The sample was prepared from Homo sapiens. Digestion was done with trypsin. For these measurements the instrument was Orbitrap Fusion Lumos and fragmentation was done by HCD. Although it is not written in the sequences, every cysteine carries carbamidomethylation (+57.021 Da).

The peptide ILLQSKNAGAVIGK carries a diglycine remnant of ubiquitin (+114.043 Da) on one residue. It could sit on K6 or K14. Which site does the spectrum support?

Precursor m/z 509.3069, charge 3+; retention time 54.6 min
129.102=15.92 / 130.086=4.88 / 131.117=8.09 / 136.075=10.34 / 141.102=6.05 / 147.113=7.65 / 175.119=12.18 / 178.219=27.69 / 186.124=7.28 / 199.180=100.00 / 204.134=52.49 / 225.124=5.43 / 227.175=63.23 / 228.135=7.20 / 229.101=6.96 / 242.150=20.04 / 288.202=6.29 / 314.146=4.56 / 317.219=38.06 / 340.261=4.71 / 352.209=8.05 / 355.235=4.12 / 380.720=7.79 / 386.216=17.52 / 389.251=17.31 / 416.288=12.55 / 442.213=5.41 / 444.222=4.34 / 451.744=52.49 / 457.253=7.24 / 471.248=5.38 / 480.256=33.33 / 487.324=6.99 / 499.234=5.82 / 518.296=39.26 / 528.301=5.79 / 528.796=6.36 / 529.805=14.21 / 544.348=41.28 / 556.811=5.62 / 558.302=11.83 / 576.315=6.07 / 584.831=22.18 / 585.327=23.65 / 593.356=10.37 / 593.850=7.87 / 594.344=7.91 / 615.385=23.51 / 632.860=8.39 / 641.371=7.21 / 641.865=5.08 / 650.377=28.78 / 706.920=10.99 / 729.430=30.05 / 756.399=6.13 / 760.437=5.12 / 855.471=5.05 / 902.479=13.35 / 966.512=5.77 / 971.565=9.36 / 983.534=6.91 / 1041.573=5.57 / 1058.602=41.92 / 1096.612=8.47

The signal assigned to y2 at 204.134, y3 at 317.219 and y6 at 544.348 is compatible with K6 and not with K14. It sits on K6: ILLQSK(+114.04)NAGAVIGK.

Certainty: confident, 99%
Identified fragments:
mz,ion
129.102,y1-H2O
130.086,y1-NH3
147.113,y1
186.124,y2-H2O
199.180,a2
204.134,y2
227.175,b2
228.135,int. GAV
242.150,int. LQ
314.146,int. NAGA
317.219,y3
340.261,b3
355.235,int. LLQ
416.288,y4
444.222,int. SK(+114.04)N
487.324,y5
529.805,y10²⁺
544.348,y6
584.831,y11-H2O²⁺
585.327,y11-NH3²⁺
615.385,y7
641.371,y12-H2O²⁺
641.865,y12-NH3²⁺
650.377,y12²⁺
706.920,y13²⁺
729.430,y8
971.565,y9
1041.573,y10-NH3
1058.602,y10